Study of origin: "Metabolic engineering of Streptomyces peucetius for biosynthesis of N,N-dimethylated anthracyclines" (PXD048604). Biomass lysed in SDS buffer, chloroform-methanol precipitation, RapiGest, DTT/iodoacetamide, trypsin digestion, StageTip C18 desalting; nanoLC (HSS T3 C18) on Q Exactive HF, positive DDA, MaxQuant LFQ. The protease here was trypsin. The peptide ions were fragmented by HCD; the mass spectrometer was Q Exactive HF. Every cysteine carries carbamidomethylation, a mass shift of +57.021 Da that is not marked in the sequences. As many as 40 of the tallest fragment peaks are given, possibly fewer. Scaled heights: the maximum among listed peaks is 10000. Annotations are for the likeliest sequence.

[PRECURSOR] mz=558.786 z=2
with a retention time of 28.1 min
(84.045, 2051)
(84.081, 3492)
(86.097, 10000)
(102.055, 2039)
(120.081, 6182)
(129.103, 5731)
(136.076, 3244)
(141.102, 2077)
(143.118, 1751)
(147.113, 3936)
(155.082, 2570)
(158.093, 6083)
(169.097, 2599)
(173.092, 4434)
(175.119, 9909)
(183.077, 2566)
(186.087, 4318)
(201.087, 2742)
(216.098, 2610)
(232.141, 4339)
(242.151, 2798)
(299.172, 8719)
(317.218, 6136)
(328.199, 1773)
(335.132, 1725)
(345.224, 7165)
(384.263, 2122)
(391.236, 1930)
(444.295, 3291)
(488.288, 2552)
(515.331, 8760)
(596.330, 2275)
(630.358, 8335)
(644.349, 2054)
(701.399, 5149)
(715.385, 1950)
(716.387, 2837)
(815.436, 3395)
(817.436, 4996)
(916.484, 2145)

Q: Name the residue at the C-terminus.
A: Arginine [R].

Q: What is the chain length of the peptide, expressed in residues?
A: It contains 11 residues.

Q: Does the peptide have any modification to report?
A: Nope.

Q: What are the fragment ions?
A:
m/z 175.119: y1 +R
m/z 232.141: y2 +G
m/z 345.224: y3 +L
m/z 444.295: y4 +V
m/z 515.331: y5 +A
m/z 630.358: y6 +D
m/z 701.399: y7 +A
m/z 815.436: y8 +N
m/z 916.484: y9 +T
m/z 201.087: b2 +EA
m/z 158.093: y1-NH3
m/z 328.199: y3-NH3
m/z 183.077: b2-H2O
m/z 102.055: a1
m/z 173.092: a2
m/z 186.087: internal NA
m/z 216.098: internal TN
m/z 84.045: immonium E-H2O
m/z 86.097: immonium L/I

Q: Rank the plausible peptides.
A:
* EATNADAVLGR - confident, 99%

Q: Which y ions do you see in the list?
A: y1, y2, y3, y4, y5, y6, y7, y8 and y9.

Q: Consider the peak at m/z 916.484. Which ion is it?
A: The m/z 916.484 peak is y9, meaning the last 9 residues (TNADAVLGR), charge 1+.

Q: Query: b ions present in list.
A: b2.

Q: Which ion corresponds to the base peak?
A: m/z 86.097 is assigned as immonium L/I, that is, the immonium ion of leucine or isoleucine.